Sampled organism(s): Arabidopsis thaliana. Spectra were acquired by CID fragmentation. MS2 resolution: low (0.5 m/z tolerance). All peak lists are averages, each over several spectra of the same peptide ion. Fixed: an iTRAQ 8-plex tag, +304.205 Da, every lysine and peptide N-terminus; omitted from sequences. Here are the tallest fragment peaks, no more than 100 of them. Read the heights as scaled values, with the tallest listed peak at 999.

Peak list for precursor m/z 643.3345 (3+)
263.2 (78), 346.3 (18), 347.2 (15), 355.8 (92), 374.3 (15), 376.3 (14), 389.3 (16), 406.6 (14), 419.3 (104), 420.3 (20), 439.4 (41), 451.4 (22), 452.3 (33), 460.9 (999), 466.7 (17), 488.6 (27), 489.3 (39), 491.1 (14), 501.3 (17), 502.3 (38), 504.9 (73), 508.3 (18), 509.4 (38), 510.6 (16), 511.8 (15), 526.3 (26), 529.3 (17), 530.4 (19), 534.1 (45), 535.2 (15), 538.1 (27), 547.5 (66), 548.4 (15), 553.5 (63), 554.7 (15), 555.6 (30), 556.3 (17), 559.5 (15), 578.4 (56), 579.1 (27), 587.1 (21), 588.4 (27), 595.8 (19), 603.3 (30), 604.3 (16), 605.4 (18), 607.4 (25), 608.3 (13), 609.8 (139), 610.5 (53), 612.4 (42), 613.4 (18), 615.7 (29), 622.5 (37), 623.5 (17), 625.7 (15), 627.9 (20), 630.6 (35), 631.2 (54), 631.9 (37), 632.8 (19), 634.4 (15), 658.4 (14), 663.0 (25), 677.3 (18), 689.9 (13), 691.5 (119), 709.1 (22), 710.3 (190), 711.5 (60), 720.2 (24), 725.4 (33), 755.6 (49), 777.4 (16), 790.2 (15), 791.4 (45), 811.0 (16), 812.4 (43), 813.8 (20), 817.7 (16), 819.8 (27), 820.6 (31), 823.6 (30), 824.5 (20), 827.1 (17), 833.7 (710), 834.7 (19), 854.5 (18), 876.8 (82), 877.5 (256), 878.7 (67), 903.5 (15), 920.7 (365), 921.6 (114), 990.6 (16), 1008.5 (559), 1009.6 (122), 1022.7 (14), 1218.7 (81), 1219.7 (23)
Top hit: AISDEGMPIYQRPF (almost certain, 99%)
Mods: only the fixed ones | Explained intensity: 70%
Labelled peaks: 263.2 -> y2; 355.8 -> y5++; 419.3 -> y3; 420.3 -> y3 isotope; 460.9 -> y7++; 489.3 -> b2; 504.9 -> b7++; 526.3 -> y8++; 547.5 -> y4; 553.5 -> b8++; 609.8 -> b9++; 691.5 -> b4; 710.3 -> y5; 755.6 -> b11++; 823.6 -> y6; 824.5 -> y6 isotope; 833.7 -> b12++; 877.5 -> b6; 878.7 -> b6 isotope; 920.7 -> y7; 921.6 -> y7 isotope; 1008.5 -> b7; 1009.6 -> b7 isotope; 1218.7 -> b9; 1219.7 -> b9 isotope